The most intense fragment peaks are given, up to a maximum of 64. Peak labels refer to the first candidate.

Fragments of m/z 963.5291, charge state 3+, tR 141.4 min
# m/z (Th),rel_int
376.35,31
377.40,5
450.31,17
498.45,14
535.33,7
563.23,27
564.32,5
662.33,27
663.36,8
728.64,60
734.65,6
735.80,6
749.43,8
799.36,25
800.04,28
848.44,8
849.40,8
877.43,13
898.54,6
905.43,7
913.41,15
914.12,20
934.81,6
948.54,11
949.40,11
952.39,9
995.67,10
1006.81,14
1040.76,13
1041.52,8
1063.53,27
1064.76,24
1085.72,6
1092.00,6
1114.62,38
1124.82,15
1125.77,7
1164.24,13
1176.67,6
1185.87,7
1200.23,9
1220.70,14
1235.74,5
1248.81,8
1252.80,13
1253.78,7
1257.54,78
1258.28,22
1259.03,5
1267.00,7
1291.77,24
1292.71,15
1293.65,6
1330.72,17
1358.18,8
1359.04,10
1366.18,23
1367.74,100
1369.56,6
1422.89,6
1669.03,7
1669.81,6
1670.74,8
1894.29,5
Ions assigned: 376.35 (y1), 995.67 (y4), 498.45 (y4²⁺), 1124.82 (y5), 1252.80 (y6), 799.36 (y9²⁺), 913.41 (y11²⁺), 1006.81 (y13²⁺), 450.31 (b2), 662.33 (b4), 749.43 (b5), 877.43 (b6), 948.54 (b7), 1063.53 (b8), 1176.67 (b9), 1291.77 (b10), 1422.89 (b11), 1257.54 (b18²⁺), 1235.74 (y6-NH3), 535.33 (a3), 563.23 (b3 or y5²⁺), 377.40 (y1 iso1), 663.36 (b4 iso1), 1125.77 (y5 iso1), 1253.78 (y6 iso1), 1292.71 (b10 iso1)
Peptide call: (+229.16)-GYLVSQADLDMTLQEFK(+229.16)DK(+229.16)
P(correct): 99%
Not ruled out: none
Modified residues: a TMT 6/10/11-plex tag on the N-terminus, a TMT 6/10/11-plex tag on K17 and a TMT 6/10/11-plex tag on K19
Elemental formula: C121[13C]12H213N26[15N]3O39S
Monoisotopic mass: 2887.5610 Da
Precursor mass error: +1.6 ppm
Share of listed intensity explained: 44%
Bonds covered: 13 of 18
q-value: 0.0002
From protein: DNA-directed RNA polymerases I (PAPYR_2523, A0ABQ8UQG1)
Order taken from the database: G1-Y2, L3-V4, T12-L13, F16-D18

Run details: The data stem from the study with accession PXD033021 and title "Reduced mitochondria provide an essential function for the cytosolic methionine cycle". Origin (species): Paratrimastix pyriformis. Recorded for this sample: material: cells; tmt channels: differential centrifugation subcellular fractions (LOPIT). The digest was prepared with trypsin. Acquisition: CID on Orbitrap Fusion. Fragment tolerance: 0.5 m/z.